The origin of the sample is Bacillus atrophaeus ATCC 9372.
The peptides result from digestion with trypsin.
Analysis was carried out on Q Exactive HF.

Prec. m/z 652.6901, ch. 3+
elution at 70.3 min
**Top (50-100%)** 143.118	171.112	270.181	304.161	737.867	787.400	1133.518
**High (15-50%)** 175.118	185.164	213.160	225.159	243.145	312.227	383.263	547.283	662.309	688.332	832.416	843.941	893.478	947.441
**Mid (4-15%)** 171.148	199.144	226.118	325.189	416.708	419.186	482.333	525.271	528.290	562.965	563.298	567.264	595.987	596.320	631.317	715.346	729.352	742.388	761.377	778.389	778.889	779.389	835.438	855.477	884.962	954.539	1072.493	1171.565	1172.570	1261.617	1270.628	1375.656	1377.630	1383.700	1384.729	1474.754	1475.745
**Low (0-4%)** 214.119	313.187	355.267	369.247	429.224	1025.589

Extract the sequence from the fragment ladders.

The precursor m/z of 652.6901 at charge 3+ translates to a neutral mass of 1955.048 Da.

With water plus a proton (19.018) as the starting point, the y ladder from the C-terminus reads:
y1 175.118: +156.100 = R
y2 304.161: +129.043 = E
y3 419.186: +115.025 = D
y4 547.283: +128.097 = K
y5 662.309: +115.026 = D
y6 761.377: +99.068 = V
y7 832.416: +71.039 = A
y8 947.441: +115.025 = D
y9 1133.518: +186.077 = W
y10 1261.617: +128.099 = K
y11 1375.656: +114.039 = N
Whole peptide (MH+) minus the last y ion: 580.40 = an unassigned stretch

b-ion series, N-terminus onward, starting at 1.007 (a proton):
b2 171.112: +170.105 = a gap that may be A + V, or G + L/I (this step gives no order)
b3 270.181: +99.069 = V
b4 383.263: +113.082 = L/I
b5 482.333: +99.070 = V

Given the precursor mass, the b ion at 482.333 and the y ion at 1375.656 break bonds that are 99.07 apart: V

Result: <170.105>VLVVNKWDAVDKDER, incomplete where a mass is shown. L stands for leucine or isoleucine, which have the same mass.

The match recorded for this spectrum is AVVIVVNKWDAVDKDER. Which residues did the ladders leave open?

170.105 = AV (calculated 170.106)
The peptide's calculated mass is 1955.048 Da.

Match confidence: 0.99
Fragment assignments: 304.161 y2, 171.112 b2, 143.118 a2, 787.400 y13++, 270.181 b3, 1133.518 y9, 737.867 y12++, 843.941 y14++, 185.164 int. VI-CO, 947.441 y8, 213.160 int. VI, 893.478 y15++, 688.332 y11++, 832.416 y7, 547.283 y4, 662.309 y5, 383.263 b4, 312.227 int. VVI, 243.145 int. NK, 175.118 y1, 1375.656 y11, 171.148 int. VV-CO, 884.962 y15-NH3++, 1261.617 y10, 563.298 y14+++ M+1, 631.317 y10++, 596.320 y15+++ M+1, 761.377 y6, 199.144 int. VV, 482.333 b5, 419.186 y3, 779.389 y13-NH3++ M+1, 729.352 y12-NH3++, 778.889 y13-NH3++, 416.708 y7++, 528.290 int. VNKW, 567.264 y9++, 562.965 y14+++, 595.987 y15+++, 778.389 y13-H2O++, 313.187 int. VVN, 355.267 a4, 429.224 int. NKW, 214.119 int. VN